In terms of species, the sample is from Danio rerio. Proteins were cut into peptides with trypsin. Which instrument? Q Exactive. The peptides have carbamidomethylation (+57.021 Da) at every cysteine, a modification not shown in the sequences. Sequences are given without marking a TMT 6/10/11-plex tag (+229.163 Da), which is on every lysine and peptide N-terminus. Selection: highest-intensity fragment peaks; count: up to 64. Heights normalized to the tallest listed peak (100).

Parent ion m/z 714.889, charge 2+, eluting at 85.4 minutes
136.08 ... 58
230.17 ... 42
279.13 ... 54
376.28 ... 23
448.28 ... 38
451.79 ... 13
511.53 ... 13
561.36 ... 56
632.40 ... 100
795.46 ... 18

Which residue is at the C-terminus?
Y, tyrosine.

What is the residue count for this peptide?
Residues: 10.

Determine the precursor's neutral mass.
1427.763 Da, i.e. (m/z − 1.00728) × 2.

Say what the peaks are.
[(279.13, "y2"), (448.28, "b2"), (561.36, "b3"), (632.40, "b4"), (795.46, "b5"), (136.08, "immonium Y"), (230.17, "cleaved tag")]

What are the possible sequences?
{"AFLAYNQIPY": "99%"}

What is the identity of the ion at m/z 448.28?
The peak at m/z 448.28 is b2: the first 2 residues (AF), charge 1+.

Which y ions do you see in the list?
y2.